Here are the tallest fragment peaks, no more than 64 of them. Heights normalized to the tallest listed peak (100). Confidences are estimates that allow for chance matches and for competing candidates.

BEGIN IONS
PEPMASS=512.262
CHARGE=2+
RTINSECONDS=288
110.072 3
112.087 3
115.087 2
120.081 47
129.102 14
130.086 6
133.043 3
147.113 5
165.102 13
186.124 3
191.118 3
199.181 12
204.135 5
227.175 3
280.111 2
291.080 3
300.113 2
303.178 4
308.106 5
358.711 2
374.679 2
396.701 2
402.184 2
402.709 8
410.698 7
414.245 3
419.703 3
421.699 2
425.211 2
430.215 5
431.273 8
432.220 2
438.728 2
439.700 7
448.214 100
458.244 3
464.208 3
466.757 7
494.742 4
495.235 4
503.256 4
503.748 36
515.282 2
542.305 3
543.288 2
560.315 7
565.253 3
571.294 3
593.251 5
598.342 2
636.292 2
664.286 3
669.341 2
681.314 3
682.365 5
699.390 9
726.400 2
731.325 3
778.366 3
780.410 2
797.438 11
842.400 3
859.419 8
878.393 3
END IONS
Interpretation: FC(cam)REARGK
Reliability: firm
Modified residues: carbamidomethylation on C2
Matched intensity: 47%
Backbone bonds with an ion: 7 of 7
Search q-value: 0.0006
Protein: Mesencephalic astrocyte-derived neurotrophic factor (Manf, Q9CXI5)
Protein positions: 60-67
Organism: Mus musculus
Observed mass: 1022.509 Da
Stretches of unproven order: none
Assignments: y_1 = 147.113, y_2 = 204.135, y_4 = 431.273, y_5 = 560.315, y_6++ = 358.711, y_7++ = 438.728, b_2 = 308.106, b_3 = 464.208, b_4 = 593.251, b_5 = 664.286, b_6++ = 410.698, y_1-H2O = 129.102, y_1-NH3 = 130.086, y_2-H2O = 186.124, y_4-NH3 = 414.245, y_5-H2O = 542.305, y_5-NH3 = 543.288, y_6-NH3 = 699.390, y_7-NH3 = 859.419, y_7-NH3++ = 430.215, b_6-NH3++ = 402.184, a_2 = 280.111, a_4 = 565.253, a_5 = 636.292, parent-H2O++ = 503.256, parent-NH3++ = 503.748, R-NH3 immonium = 112.087, F immonium = 120.081, C(cam) immonium = 133.043

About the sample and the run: The analysed material came from Mus musculus. Sample details: fraction: SAX fraction pH 11. The proteins underwent trypsin digestion. Fragmentation type: HCD.